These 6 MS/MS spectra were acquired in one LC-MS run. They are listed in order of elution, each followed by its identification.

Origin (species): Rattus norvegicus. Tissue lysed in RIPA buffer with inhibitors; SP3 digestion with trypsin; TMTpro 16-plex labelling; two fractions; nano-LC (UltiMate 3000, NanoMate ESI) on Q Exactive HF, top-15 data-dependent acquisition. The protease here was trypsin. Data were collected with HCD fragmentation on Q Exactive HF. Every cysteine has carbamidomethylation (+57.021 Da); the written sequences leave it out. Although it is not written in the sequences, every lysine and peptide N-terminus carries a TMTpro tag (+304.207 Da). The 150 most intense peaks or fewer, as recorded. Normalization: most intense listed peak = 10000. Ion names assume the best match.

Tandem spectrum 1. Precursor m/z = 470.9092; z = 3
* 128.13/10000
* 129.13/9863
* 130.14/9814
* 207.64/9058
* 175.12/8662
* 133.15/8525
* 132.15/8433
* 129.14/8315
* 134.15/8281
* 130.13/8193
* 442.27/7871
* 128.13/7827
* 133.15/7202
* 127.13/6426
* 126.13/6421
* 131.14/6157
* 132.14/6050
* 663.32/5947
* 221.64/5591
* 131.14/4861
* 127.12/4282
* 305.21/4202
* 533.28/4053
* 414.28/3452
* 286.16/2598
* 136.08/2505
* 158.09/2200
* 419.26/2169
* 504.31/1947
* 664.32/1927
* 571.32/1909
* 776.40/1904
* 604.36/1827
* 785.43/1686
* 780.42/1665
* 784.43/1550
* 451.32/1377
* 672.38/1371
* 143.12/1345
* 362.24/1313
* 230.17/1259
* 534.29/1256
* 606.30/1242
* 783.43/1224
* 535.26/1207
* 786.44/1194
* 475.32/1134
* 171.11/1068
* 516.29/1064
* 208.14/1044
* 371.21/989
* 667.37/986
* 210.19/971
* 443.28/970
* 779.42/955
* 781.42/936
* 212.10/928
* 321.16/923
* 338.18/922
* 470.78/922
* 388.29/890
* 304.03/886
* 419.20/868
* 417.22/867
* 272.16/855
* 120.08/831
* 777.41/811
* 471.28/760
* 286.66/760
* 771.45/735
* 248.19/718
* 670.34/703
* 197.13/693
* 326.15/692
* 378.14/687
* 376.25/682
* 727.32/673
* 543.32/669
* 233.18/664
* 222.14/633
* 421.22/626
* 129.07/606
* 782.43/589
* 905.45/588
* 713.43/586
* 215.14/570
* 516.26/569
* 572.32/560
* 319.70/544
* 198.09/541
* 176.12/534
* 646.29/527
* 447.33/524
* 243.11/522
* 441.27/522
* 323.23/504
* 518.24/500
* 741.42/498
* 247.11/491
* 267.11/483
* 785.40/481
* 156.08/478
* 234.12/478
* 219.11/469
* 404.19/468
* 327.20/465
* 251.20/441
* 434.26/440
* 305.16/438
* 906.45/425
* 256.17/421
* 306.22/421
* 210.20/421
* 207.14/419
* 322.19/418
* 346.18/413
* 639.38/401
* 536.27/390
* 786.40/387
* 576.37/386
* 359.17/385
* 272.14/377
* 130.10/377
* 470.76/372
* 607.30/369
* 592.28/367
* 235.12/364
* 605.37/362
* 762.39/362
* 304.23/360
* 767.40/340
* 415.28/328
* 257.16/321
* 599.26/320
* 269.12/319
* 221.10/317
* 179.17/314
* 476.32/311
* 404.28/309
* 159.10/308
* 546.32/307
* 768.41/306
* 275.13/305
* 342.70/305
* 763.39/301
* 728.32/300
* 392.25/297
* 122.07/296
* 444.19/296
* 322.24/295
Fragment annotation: 175.12 y1; 338.18 y2; 599.26 y4; 727.32 y6; 243.11 y6+++; 442.27 b1; 221.64 b1++; 571.32 b2; 286.16 b2++; 342.70 b3++; 741.42 b4; 371.21 b4++; 158.09 y1-NH3; 321.16 y2-NH3; 421.22 y3-CH4SO; 535.26 y4-CH4SO; 606.30 y5-CH4SO; 663.32 y6-CH4SO; 776.40 y7-CH4SO; 905.45 y8-CH4SO; 414.28 a1; 543.32 a2; 713.43 a4; 136.08 imm Y; 305.21 tag ion; 126.13 reporter ion; 127.12 reporter ion; 127.13 reporter ion; 128.13 reporter ion; 128.13 reporter ion; 129.13 reporter ion; 129.14 reporter ion; 130.13 reporter ion; 130.14 reporter ion; 131.14 reporter ion; 131.14 reporter ion; 132.14 reporter ion; 132.15 reporter ion; 133.15 reporter ion; 133.15 reporter ion; 134.15 reporter ion; 176.12 y1 M+1; 222.14 b1++ M+1; 286.66 b2++ M+1; 306.22 tag ion M+1; 415.28 a1 M+1; 443.28 b1 M+1; 536.27 y4-CH4SO M+1; 572.32 b2 M+1; 607.30 y5-CH4SO M+1; 664.32 y6-CH4SO M+1; 728.32 y6 M+1; 777.41 y7-CH4SO M+1; 906.45 y8-CH4SO M+1
Best candidate: HELGANM[Oxidation]YR 99%

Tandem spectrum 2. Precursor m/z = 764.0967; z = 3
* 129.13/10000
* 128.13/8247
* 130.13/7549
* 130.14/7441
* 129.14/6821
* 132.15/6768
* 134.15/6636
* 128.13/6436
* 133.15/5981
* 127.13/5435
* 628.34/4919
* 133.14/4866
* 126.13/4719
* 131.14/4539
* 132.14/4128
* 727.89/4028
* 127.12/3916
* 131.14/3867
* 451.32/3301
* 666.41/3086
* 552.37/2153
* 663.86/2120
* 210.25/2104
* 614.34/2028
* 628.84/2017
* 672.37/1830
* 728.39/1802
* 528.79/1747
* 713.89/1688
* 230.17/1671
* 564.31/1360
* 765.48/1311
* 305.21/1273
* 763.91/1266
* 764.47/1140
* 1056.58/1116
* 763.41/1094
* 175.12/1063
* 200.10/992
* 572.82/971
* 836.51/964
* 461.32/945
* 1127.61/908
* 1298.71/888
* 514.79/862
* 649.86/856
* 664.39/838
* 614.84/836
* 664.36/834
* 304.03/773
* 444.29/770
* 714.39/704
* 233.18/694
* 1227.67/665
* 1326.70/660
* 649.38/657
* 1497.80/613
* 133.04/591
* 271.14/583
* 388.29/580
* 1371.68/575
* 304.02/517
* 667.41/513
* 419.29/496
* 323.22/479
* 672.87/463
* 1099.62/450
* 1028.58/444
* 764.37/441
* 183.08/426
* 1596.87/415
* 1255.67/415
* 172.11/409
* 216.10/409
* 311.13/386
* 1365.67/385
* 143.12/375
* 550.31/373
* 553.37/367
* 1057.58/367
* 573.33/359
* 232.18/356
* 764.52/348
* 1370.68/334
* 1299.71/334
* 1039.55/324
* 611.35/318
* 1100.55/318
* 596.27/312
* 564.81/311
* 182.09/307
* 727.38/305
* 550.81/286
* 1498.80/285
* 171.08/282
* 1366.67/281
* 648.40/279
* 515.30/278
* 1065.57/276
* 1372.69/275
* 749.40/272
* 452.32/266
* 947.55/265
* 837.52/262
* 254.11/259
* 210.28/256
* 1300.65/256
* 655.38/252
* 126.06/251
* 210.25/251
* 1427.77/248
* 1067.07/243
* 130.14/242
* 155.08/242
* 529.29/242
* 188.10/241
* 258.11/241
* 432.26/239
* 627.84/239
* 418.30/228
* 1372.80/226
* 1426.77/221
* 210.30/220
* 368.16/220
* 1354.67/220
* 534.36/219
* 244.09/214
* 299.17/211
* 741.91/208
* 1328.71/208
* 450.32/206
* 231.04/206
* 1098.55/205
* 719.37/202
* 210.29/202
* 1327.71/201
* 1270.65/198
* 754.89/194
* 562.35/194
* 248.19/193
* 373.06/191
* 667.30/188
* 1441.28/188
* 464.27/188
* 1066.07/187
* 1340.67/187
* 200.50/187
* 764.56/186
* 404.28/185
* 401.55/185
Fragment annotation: 451.32 y1; 552.37 y2; 666.41 y3; 836.51 y5; 461.32 b1; 464.27 b7++; 1056.58 b8; 528.79 b8++; 1127.61 b9; 564.31 b9++; 1255.67 b10; 628.34 b10++; 1326.70 b11; 663.86 b11++; 727.89 b12++; 534.36 y2-H2O; 648.40 y3-H2O; 649.38 y3-NH3; 947.55 y6-NH3; 655.38 b4-NH3; 1039.55 b8-NH3; 719.37 b12-NH3++; 754.89 b13-NH3++; 1028.58 a8; 1099.62 a9; 1227.67 a10; 1298.71 a11; 155.08 int PG; 172.11 int AQ-CO; 188.10 int NT-CO; 200.10 int AQ; 216.10 int NT; 258.11 int GEA; 271.14 int AQA; 299.17 int QAV; 305.21 tag ion; 126.13 reporter ion; 127.12 reporter ion; 127.13 reporter ion; 128.13 reporter ion; 128.13 reporter ion; 129.13 reporter ion; 129.14 reporter ion; 130.13 reporter ion; 130.14 reporter ion; 130.14 reporter ion; 131.14 reporter ion; 131.14 reporter ion; 132.14 reporter ion; 132.15 reporter ion; 133.14 reporter ion; 133.15 reporter ion; 134.15 reporter ion; 452.32 y1 M+1; 529.29 b8++ M+1; 553.37 y2 M+1; 564.81 b9++ M+1; 628.84 b10++ M+1; 664.36 b11++ M+1; 667.41 y3 M+1; 728.39 b12++ M+1; 837.52 y5 M+1; 1057.58 b8 M+1; 1299.71 a11 M+1; 1327.71 b11 M+1; 1328.71 b11 M+2
Best candidate: RPGGPTGEAQAQAVNTK 99%

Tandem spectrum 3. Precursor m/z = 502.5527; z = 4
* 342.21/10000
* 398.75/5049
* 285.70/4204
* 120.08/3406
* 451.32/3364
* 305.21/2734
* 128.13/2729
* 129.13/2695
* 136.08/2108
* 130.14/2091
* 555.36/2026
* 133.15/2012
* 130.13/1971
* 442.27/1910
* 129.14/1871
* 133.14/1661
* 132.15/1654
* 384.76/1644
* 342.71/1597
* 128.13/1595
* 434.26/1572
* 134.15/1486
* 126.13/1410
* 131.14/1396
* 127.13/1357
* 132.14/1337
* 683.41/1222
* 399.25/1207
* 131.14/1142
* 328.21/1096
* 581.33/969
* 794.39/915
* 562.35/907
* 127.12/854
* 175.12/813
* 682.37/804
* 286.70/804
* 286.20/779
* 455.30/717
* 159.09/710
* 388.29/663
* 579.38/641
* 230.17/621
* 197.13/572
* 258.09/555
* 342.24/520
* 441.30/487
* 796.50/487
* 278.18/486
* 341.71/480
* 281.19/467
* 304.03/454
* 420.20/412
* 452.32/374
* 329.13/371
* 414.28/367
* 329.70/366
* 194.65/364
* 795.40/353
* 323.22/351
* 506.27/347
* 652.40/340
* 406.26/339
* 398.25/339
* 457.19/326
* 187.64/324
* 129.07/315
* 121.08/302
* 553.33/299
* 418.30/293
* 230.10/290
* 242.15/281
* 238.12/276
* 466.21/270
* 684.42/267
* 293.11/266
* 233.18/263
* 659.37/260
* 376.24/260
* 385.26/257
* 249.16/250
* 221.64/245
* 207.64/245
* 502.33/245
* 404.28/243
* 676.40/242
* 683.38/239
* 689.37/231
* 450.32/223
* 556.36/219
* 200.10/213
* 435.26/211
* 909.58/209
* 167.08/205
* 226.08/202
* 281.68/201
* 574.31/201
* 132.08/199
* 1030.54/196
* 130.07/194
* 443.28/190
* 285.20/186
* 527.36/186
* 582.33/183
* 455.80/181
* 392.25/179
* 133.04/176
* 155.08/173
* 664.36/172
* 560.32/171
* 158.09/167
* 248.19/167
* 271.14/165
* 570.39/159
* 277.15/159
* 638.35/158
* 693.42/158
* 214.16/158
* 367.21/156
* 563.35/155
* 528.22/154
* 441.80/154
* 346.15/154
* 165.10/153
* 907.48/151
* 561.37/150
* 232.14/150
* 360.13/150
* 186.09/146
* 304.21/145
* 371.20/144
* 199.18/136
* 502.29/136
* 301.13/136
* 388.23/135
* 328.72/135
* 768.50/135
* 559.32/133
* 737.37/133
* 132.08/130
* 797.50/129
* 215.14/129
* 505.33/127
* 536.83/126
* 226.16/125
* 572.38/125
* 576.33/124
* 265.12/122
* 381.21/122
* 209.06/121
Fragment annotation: 451.32 y1; 226.16 y1++; 579.38 y2; 693.42 y3; 442.27 b1; 221.64 b1++; 555.36 b2; 278.18 b2++; 683.41 b3; 342.21 b3++; 796.50 b4; 398.75 b4++; 909.58 b5; 455.30 b5++; 536.83 b6++; 561.37 y2-H2O; 562.35 y2-NH3; 281.68 y2-NH3++; 676.40 y3-NH3; 414.28 a1; 527.36 a2; 768.50 a4; 214.16 int LQ-CO; 242.15 int LQ; 249.16 int IY-CO; 265.12 int YE-CO; 277.15 int IY; 293.11 int YE; 136.08 imm Y; 305.21 tag ion; 126.13 reporter ion; 127.12 reporter ion; 127.13 reporter ion; 128.13 reporter ion; 128.13 reporter ion; 129.13 reporter ion; 129.14 reporter ion; 130.13 reporter ion; 130.14 reporter ion; 131.14 reporter ion; 131.14 reporter ion; 132.14 reporter ion; 132.15 reporter ion; 133.14 reporter ion; 133.15 reporter ion; 134.15 reporter ion; 342.71 b3++ M+1; 399.25 b4++ M+1; 443.28 b1 M+1; 452.32 y1 M+1; 455.80 b5++ M+1; 556.36 b2 M+1; 563.35 y2-NH3 M+1; 684.42 b3 M+1; 797.50 b4 M+1
Best candidate: HLQIIYEINQK 99%

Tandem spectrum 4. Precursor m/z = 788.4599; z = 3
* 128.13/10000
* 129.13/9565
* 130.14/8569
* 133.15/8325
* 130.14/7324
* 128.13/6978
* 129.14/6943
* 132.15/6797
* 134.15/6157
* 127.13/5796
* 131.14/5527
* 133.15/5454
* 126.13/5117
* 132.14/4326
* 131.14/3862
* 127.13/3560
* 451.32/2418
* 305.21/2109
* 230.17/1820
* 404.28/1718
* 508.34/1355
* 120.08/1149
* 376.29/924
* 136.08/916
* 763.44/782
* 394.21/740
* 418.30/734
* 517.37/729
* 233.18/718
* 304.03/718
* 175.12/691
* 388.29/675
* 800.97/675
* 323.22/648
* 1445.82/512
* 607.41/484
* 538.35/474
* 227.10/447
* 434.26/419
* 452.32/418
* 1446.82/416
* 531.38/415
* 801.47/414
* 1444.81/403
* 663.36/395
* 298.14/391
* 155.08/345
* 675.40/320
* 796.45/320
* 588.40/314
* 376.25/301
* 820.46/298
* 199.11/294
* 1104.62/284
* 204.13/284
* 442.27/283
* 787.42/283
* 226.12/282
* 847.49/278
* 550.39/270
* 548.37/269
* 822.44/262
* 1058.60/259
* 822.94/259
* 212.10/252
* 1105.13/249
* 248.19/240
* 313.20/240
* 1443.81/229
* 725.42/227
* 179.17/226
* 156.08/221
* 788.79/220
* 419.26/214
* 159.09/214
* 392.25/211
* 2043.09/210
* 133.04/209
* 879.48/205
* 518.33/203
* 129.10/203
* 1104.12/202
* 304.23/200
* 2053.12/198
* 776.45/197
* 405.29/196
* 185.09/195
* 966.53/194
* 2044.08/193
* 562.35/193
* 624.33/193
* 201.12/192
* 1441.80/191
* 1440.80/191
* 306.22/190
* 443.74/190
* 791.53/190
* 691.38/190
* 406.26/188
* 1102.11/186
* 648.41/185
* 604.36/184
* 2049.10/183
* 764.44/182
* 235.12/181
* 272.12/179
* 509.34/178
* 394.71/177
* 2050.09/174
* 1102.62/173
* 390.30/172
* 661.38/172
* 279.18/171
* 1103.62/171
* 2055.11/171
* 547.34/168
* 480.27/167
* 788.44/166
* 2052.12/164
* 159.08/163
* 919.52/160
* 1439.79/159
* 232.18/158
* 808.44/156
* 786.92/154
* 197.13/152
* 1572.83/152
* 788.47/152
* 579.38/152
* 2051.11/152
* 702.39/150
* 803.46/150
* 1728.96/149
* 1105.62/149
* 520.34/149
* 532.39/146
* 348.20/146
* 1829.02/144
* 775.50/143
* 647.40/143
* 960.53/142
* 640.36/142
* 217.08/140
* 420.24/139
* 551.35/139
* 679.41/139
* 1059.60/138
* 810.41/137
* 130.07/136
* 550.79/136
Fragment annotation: 451.32 y1; 508.34 y2; 607.41 y3; 791.53 y5; 800.97 y13++; 404.28 b1; 517.37 b2; 648.41 b3; 763.44 b4; 820.46 b5; 919.52 b6; 1443.81 b11; 1572.83 b12; 822.44 b13++; 1058.60 b7-NH3; 376.29 a1; 272.12 int DGV; 298.14 int PEA; 313.20 int GVR; 305.21 tag ion; 126.13 reporter ion; 127.13 reporter ion; 127.13 reporter ion; 128.13 reporter ion; 128.13 reporter ion; 129.13 reporter ion; 129.14 reporter ion; 130.14 reporter ion; 130.14 reporter ion; 131.14 reporter ion; 131.14 reporter ion; 132.14 reporter ion; 132.15 reporter ion; 133.15 reporter ion; 133.15 reporter ion; 134.15 reporter ion; 306.22 tag ion M+1; 405.29 b1 M+1; 452.32 y1 M+1; 509.34 y2 M+1; 764.44 b4 M+1; 801.47 y13++ M+1; 822.94 b13++ M+1; 1059.60 b7-NH3 M+1
Best candidate: VLMDGVRPSSPEALVGK 99%

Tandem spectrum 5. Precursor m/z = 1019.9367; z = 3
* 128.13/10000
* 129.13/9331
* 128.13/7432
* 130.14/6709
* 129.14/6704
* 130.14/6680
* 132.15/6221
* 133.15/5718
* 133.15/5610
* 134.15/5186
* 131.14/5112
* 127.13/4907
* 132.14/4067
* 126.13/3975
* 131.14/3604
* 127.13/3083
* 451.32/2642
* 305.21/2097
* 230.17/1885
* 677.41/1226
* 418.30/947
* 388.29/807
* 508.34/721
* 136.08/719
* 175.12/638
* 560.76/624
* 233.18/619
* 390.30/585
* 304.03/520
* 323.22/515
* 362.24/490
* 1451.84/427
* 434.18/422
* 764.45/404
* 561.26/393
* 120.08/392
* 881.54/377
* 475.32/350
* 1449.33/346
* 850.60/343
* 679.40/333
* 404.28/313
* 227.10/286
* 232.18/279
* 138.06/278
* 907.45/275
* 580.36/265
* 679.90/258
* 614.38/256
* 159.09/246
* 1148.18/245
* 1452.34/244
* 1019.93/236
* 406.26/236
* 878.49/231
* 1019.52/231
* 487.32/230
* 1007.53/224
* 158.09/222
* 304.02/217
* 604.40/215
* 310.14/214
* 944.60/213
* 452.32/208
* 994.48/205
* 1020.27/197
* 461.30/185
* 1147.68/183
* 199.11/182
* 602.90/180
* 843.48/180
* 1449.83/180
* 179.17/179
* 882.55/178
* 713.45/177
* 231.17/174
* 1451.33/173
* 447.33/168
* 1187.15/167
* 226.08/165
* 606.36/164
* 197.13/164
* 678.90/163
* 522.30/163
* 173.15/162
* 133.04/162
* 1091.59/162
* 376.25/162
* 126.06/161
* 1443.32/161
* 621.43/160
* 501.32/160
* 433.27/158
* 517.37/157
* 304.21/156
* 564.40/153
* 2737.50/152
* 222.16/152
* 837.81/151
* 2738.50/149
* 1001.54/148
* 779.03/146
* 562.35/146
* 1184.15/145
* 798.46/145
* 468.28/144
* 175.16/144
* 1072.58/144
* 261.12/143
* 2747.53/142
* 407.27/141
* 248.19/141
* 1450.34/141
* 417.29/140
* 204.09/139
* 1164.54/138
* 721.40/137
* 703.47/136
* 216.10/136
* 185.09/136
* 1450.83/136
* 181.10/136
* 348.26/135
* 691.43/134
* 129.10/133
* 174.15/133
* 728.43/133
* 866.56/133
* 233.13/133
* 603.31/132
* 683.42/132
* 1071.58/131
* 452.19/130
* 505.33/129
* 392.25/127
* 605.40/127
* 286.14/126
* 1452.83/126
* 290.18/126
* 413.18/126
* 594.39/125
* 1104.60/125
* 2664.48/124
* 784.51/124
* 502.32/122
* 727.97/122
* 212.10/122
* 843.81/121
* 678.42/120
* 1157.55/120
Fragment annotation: 451.32 y1; 580.36 y2; 677.41 y3; 764.45 y4; 878.49 y5; 1007.53 y6; 1104.60 y17++; 418.30 b1; 850.60 b2; 602.90 b5++; 866.56 b10++; 944.60 b12++; 1147.68 b15++; 562.35 y2-H2O; 417.29 b2-NH3++; 594.39 b5-NH3++; 727.97 b8-NH3++; 784.51 b9-NH3++; 390.30 a1; 1019.93 precursor+++; 120.08 imm F; 136.08 imm Y; 305.21 tag ion; 126.13 reporter ion; 127.13 reporter ion; 127.13 reporter ion; 128.13 reporter ion; 128.13 reporter ion; 129.13 reporter ion; 129.14 reporter ion; 130.14 reporter ion; 130.14 reporter ion; 131.14 reporter ion; 131.14 reporter ion; 132.14 reporter ion; 132.15 reporter ion; 133.15 reporter ion; 133.15 reporter ion; 134.15 reporter ion; 452.32 y1 M+1; 678.42 y3 M+1; 1020.27 precursor+++ M+1; 1148.18 b15++ M+1
Best candidate: IKPTRPLGLFVGYENSPEK 99%

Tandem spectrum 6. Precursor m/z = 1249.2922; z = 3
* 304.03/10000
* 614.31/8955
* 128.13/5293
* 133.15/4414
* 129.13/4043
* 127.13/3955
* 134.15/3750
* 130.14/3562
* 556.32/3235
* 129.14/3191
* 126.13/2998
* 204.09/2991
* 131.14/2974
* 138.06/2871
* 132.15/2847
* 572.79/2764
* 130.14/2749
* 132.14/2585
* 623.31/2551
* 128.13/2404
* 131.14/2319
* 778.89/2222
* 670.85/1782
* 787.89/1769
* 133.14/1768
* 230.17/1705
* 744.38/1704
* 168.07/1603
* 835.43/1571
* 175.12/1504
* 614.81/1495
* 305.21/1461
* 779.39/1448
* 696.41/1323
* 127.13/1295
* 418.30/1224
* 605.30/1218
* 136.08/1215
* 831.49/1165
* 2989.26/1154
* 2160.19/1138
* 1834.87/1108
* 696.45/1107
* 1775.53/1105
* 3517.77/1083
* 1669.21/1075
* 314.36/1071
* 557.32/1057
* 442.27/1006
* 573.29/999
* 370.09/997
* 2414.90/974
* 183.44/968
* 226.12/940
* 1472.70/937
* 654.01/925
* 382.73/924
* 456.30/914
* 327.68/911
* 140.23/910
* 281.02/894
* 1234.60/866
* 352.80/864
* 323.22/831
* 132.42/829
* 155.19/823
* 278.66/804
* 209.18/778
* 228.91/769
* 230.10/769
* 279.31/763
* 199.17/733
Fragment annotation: 175.12 y1; 1472.70 y14; 442.27 b1; 556.32 b2; 278.66 b2++; 572.79 b7++; 623.31 b8++; 744.38 b10++; 787.89 b11++; 614.31 b8-H2O++; 670.85 b9-H2O++; 778.89 b11-H2O++; 835.43 b12-H2O++; 305.21 tag ion; 126.13 reporter ion; 127.13 reporter ion; 127.13 reporter ion; 128.13 reporter ion; 128.13 reporter ion; 129.13 reporter ion; 129.14 reporter ion; 130.14 reporter ion; 130.14 reporter ion; 131.14 reporter ion; 131.14 reporter ion; 132.14 reporter ion; 132.15 reporter ion; 133.14 reporter ion; 133.15 reporter ion; 134.15 reporter ion; 557.32 b2 M+1; 573.29 b7++ M+1; 614.81 b8-H2O++ M+1; 779.39 b11-H2O++ M+1
Best candidate: HNPQSEFTLESLVATVTDMFGAGTETTSTTLR 90%